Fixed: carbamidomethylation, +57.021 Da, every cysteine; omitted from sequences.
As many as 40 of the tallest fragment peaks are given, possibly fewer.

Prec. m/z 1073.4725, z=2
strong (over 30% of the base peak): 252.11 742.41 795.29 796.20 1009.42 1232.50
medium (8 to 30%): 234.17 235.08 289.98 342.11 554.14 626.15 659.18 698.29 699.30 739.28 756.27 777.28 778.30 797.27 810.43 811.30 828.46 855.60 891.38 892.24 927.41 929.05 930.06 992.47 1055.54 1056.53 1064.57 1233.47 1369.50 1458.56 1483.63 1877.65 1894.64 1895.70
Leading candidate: none found
Observed mass: 2144.930 Da

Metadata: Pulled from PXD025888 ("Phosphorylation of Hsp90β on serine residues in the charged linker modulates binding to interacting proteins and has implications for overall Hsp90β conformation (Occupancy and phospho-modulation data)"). The sample analysed here came from Homo sapiens. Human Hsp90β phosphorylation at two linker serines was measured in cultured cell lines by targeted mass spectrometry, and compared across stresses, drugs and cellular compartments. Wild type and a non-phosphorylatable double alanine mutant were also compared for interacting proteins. The peptides were measured on Orbitrap Fusion. The fragment scans are low resolution (about ±0.5 m/z).